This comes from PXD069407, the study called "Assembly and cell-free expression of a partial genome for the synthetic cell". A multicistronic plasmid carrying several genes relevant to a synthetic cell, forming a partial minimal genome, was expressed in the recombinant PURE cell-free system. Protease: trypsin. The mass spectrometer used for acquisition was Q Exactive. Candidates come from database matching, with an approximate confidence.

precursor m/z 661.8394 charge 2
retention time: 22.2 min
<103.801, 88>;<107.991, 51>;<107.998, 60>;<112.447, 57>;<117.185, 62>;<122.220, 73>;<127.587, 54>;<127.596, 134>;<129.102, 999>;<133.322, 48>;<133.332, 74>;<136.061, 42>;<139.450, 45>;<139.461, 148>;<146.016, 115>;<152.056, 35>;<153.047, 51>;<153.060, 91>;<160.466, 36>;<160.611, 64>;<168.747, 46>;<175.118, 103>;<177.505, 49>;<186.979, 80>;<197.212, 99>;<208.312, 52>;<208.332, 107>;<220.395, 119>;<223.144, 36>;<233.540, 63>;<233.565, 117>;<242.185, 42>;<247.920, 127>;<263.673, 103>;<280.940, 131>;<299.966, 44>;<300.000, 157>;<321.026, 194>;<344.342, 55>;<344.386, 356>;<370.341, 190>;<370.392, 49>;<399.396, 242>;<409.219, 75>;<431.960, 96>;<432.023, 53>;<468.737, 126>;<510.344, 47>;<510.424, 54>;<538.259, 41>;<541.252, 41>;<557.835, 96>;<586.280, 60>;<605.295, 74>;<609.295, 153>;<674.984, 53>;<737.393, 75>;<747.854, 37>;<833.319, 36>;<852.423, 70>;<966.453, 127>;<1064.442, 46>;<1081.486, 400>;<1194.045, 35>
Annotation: 175.12 [y1], 242.19 [b2], 409.22 [y3], 538.26 [y4], 541.25 [y9++], 586.28 [b5], 605.30 [y10++], 609.30 [y5], 737.39 [y6], 852.42 [y7], 966.45 [y8], 1081.49 [y9]
Call: IKDNDKAEYAR
How sure: confident, 99%
Not ruled out: none close
PTMs: none; Theoretical neutral mass: 1321.6626 Da; Intensity explained: 19%; Source protein: Primer terminal protein (3, P03681); Position in protein: 9-19; Precursor neutral mass: 1321.664 Da